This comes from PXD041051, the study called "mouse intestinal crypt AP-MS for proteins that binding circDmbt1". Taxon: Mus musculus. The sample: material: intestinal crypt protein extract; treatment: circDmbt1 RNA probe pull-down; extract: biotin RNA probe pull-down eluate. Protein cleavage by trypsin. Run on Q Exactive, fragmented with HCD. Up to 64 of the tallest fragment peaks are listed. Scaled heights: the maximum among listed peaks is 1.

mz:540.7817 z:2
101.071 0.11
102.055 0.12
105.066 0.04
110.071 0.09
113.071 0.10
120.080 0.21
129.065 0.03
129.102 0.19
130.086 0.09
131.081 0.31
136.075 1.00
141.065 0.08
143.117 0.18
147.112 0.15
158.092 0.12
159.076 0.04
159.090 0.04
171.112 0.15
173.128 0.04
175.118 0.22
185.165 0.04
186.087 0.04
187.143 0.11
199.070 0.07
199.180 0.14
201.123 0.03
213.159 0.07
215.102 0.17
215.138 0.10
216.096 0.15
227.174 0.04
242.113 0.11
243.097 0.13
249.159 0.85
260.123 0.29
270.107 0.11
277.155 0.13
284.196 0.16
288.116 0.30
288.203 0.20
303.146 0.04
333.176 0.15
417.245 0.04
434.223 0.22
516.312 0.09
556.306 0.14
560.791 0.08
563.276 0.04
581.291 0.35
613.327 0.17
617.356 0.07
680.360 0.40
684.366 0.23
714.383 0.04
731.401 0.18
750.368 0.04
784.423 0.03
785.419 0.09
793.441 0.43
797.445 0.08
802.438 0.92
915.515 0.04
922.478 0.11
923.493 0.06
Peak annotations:
- 147.112: y1 +K
- 333.176: y3 +GE
- 434.223: y4 +T
- 581.291: y5 +F
- 680.360: y6 +V
- 793.441: y7 +I
- 922.478: y8 +E
- 159.076: b1 +(cam)-T
- 288.116: b2 +E
- 129.102: y1-H2O
- 130.086: y1-NH3
- 563.276: y5-H2O
- 270.107: b2-H2O
- 131.081: a1
- 260.123: a2
- 102.055: immonium E
- 120.080: immonium F
Proposed peptides:
1. (cam)-TEIVFTGEK, 0.80
2. anything else, 0.20
Neutral mass: 1079.549 Da